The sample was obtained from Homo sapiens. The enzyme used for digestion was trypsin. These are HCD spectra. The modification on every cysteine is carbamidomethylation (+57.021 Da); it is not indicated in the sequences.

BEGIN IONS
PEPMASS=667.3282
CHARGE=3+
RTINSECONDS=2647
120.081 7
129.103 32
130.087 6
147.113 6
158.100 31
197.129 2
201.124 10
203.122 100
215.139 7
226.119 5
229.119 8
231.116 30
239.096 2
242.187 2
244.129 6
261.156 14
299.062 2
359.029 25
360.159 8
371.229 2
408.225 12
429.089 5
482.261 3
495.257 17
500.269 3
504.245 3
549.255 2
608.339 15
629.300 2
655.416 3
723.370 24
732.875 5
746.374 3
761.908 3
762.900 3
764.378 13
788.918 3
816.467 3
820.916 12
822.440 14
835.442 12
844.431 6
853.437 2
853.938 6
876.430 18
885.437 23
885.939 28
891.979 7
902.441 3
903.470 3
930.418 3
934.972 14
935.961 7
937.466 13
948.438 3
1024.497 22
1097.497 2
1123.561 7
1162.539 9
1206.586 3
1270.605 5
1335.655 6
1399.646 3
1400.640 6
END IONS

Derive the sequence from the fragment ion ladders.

The neutral mass of the precursor (m/z 667.3282, 3+) is 1998.963 Da.

y-ion ladder, read starting at the C-terminus, from H2O plus a proton (19.018):
y1 147.113: +128.095 = K
y2 261.156: +114.043 = N
y3 408.225: +147.069 = F
y4 495.257: +87.032 = S
y5 608.339: +113.082 = L/I
y6 723.370: +115.031 = D
y7 822.440: +99.070 = V
y8 937.466: +115.026 = D
y9 1024.497: +87.031 = S
y10 1123.561: +99.064 = V
y11 1270.605: +147.044 = M(+15.99)
y12 1399.646: +129.041 = E
End of the y ladder to MH+: 600.32 = an open gap

Here is the b series, read from the N-terminus and starting from a proton (1.007):
b2 231.116: +230.109 = a gap that fits E + T, or M + V (order open)
b3 360.159: +129.043 = E

Between the cleavages of b 360.159 and y 1399.646, by the precursor mass: 241.17 = a gap that fits K + L/I (order open)

These singly charged ions give only part of the sequence: <230.109>E<241.17>EM[Oxidation]VSDVDLSFNK. I and L are not distinguished.

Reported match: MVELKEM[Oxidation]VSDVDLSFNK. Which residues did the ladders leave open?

Gap 230.109 -> MV (230.109)
Gap 241.17 -> LK (241.179)
The whole peptide comes to 1998.964 Da, against 1998.963 measured.

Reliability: 99%
Identified fragments: 147.113 is y1, 261.156 is y2, 408.225 is y3, 495.257 is y4, 608.339 is y5, 723.370 is y6, 822.440 is y7, 937.466 is y8, 1024.497 is y9, 1123.561 is y10, 1270.605 is y11, 1399.646 is y12, 764.378 is y13(2+), 820.916 is y14(2+), 885.437 is y15(2+), 934.972 is y16(2+), 231.116 is b2, 360.159 is b3, 129.103 is y1-H2O, 130.087 is y1-NH3, 244.129 is y2-NH3, 1335.655 is y12-CH4SO, 788.918 is y14-CH4SO(2+), 853.437 is y15-CH4SO(2+), 876.430 is y15-H2O(2+), 203.122 is a2, 201.124 is int. LS, 229.119 is int. VE, 242.187 is int. LK, 371.229 is int. ELK, 500.269 is int. ELKE, 120.081 is imm. F, 885.939 is y15(2+) 13C